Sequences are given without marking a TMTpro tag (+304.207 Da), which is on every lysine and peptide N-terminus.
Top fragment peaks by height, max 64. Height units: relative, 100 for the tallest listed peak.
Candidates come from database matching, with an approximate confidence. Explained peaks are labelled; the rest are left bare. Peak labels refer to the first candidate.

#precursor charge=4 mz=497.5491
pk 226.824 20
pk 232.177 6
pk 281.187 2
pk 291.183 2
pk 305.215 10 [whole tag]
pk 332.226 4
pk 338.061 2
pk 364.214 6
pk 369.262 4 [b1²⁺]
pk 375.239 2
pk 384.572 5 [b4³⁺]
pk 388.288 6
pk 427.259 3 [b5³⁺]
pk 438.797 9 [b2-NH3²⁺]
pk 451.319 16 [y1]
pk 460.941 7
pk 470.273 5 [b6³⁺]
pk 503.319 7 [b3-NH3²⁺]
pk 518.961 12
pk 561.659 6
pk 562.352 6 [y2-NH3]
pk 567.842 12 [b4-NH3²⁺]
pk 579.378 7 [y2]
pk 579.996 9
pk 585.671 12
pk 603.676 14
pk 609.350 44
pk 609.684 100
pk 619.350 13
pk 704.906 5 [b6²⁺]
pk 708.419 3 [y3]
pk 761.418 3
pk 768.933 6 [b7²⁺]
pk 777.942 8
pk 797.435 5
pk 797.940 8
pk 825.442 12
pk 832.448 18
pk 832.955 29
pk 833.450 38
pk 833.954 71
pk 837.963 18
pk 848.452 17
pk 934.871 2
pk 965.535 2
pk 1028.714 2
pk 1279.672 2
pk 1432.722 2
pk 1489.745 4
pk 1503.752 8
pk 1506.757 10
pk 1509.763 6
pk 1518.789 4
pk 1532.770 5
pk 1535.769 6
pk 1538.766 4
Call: KREEQEQK [90%]
Formula: C67[13C]21H150N18[15N]6O26
Precursor mass error: -0.3 ppm
Matched intensity: 15%
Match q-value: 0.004
Neutral mass: 1986.167 Da
Order not fixed by the main ion series: R2-E4

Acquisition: Proteins were digested with trypsin. The measurements were made on Orbitrap Fusion Lumos.